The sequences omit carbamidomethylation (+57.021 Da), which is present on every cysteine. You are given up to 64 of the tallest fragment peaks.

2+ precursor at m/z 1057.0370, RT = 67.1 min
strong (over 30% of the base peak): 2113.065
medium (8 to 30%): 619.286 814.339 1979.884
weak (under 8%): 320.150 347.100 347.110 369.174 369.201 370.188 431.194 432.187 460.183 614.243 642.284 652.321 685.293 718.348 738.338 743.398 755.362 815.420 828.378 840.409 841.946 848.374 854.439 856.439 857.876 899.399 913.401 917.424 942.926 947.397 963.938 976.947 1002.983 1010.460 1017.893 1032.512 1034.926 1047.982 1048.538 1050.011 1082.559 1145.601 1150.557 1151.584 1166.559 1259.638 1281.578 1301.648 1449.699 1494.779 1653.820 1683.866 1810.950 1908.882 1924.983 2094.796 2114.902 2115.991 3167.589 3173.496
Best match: TSNQPNLVNLSLNVPQSCK (prob. 99%)
Modifications: only the fixed ones; Chemical formula: C88H149N27O31S; Calculated mass: 2112.0634 Da; Share of listed intensity explained: 55%; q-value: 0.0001; Protein: Ig-like domain-containing protein (A0A674EKQ8); Protein positions: 301-319; Neutral mass: 2112.059 Da; Residues the ladder does not order: T1-S2, P5-N6, S11-N13, P15-K19
Assignments: y5 (619.286), y6 (718.348), y9 (1032.512), y10 (1145.601), y11 (1259.638), y15++ (841.946), y16 (1810.950), y17 (1924.983), b4 (431.194), b6 (642.284), b7 (755.362), b8 (854.439), b14 (1494.779), b7-NH3 (738.338), b11-NH3 (1151.584), precursor-NH3++ (1048.538), precursor (2113.065)

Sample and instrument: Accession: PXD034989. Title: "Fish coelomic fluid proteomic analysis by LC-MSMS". Protein cleavage by trypsin. The instrument was timsTOF Pro.